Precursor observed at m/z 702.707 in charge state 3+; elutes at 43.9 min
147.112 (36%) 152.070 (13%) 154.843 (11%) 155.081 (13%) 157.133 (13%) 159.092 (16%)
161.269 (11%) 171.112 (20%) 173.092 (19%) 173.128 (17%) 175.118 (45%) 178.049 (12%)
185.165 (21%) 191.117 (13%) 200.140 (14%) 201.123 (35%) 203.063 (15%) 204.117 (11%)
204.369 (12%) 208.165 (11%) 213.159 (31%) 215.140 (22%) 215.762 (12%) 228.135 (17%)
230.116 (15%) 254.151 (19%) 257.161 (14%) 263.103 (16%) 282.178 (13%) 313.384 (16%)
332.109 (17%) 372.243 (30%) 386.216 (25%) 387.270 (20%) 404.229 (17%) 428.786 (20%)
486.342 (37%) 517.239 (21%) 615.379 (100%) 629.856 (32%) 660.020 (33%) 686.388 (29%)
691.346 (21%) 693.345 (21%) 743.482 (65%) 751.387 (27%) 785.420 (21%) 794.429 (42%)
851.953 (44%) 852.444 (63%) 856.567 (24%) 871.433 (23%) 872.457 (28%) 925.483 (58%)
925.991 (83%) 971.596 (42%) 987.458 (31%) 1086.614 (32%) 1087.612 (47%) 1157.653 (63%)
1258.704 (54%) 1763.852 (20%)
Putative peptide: GAKFDTDLTADDLKEVIVR
ID confidence: near certain
Mods: none
Elemental formula: C92H152N24O32
Share of listed intensity explained: 63%
Cleavages seen: 15 of 18
Protein's organism: Anaerostipes caccae
Observed mass: 2105.099 Da
Ion assignments:
147.112 (36%)(unknown) 152.070 (13%)(unknown) 154.843 (11%)(unknown) 155.081 (13%)(internal TA-18) 157.133 (13%)(unknown) 159.092 (16%)(unknown)
161.269 (11%)(unknown) 171.112 (20%)(unknown) 173.092 (19%)(internal TA) 173.128 (17%)(unknown) 175.118 (45%)(y1) 178.049 (12%)(unknown)
185.165 (21%)(internal VI-28) 191.117 (13%)(unknown) 200.140 (14%)(internal AK) 201.123 (35%)(unknown) 203.063 (15%)(unknown) 204.117 (11%)(unknown)
204.369 (12%)(unknown) 208.165 (11%)(unknown) 213.159 (31%)(internal VI) 215.140 (22%)(internal LT) 215.762 (12%)(unknown) 228.135 (17%)(unknown)
230.116 (15%)(unknown) 254.151 (19%)(unknown) 257.161 (14%)(b3) 263.103 (16%)(internal FD) 282.178 (13%)(unknown) 313.384 (16%)(unknown)
332.109 (17%)(internal DTD) 372.243 (30%)(y6(2+)) 386.216 (25%)(b4-18) 387.270 (20%)(y3) 404.229 (17%)(b4) 428.786 (20%)(y7(2+))
486.342 (37%)(y4) 517.239 (21%)(unknown) 615.379 (100%)(y5) 629.856 (32%)(y11(2+)) 660.020 (33%)(y17(3+)) 686.388 (29%)(y12(2+))
691.346 (21%)(unknown) 693.345 (21%)(unknown) 743.482 (65%)(y6) 751.387 (27%)(unknown) 785.420 (21%)(y14-18(2+)) 794.429 (42%)(y14(2+))
851.953 (44%)(y15(2+)) 852.444 (63%)(unknown) 856.567 (24%)(y7) 871.433 (23%)(unknown) 872.457 (28%)(unknown) 925.483 (58%)(y16(2+))
925.991 (83%)(y16(2+)+i) 971.596 (42%)(y8) 987.458 (31%)(unknown) 1086.614 (32%)(y9) 1087.612 (47%)(unknown) 1157.653 (63%)(y10)
1258.704 (54%)(y11) 1763.852 (20%)(unknown)

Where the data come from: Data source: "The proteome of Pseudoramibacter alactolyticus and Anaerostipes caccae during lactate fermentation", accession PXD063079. The study covers Anaerostipes caccae and Pseudoramibacter alactolyticus. Conditions of this sample: material: cells; time: mid-exponential phase. The digesting enzyme was trypsin. Acquisition details: instrument Q Exactive, fragmentation HCD.